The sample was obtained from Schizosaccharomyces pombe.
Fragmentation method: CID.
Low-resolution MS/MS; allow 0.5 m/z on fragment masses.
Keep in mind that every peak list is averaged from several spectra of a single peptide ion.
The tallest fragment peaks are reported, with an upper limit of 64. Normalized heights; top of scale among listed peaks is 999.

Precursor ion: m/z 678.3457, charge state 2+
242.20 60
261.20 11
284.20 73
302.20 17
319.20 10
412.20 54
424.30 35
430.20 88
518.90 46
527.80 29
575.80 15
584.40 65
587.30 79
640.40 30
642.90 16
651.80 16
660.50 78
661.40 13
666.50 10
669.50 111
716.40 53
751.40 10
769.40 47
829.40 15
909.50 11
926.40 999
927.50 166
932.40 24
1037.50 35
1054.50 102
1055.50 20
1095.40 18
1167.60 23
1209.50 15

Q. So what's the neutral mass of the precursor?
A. Subtract 1.00728 from the m/z and multiply the result by 2: 1354.677 Da.

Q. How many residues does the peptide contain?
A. 11 residues long.

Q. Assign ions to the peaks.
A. {"y2 +NK": 261.20, "y3 +Y": 424.30, "y4 +Y": 587.30, "y5 +E": 716.40, "y7 +PI": 926.40, "y8 +Q": 1054.50, "y8(2+)": 527.80, "y9 +L": 1167.60, "y9(2+)": 584.40, "b3 +STL": 302.20, "b4 +Q": 430.20, "b6 +PI": 640.40, "b7 +E": 769.40, "b8 +Y": 932.40, "y8-NH3": 1037.50, "y8-H2O(2+)": 518.90, "b3-H2O": 284.20, "b4-H2O": 412.20, "b7-H2O": 751.40, "prec-H2O(2+)": 669.50, "y7 isotope": 927.50, "y8 isotope": 1055.50}

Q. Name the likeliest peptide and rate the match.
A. STLQPIEYYNK
Match probability: 99%